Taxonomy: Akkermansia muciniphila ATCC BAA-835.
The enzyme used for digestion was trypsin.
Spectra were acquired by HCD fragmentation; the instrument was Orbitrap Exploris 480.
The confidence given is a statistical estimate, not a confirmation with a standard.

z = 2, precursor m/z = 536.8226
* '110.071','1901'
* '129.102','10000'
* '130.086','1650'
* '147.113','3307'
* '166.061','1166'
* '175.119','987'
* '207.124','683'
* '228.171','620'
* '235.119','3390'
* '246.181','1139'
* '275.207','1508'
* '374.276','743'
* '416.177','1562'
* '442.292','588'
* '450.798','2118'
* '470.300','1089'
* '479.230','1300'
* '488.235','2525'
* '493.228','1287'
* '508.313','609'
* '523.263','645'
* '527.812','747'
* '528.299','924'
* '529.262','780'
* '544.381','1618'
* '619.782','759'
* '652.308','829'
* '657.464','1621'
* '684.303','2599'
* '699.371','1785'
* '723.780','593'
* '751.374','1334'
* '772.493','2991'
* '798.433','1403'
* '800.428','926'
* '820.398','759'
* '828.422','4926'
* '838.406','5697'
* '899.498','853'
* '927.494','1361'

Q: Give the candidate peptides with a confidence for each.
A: GDKDLGIVKK
Match confidence: 99%

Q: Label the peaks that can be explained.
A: 129.102 [y1-H2O] | 130.086 [y1-NH3] | 147.113 [y1] | 275.207 [y2] | 374.276 [y3] | 416.177 [b4] | 450.798 [y8^2] | 508.313 [y9^2] | 527.812 [p-H2O^2] | 529.262 [b5] | 544.381 [y5] | 657.464 [y6] | 699.371 [b7] | 772.493 [y7] | 798.433 [b8]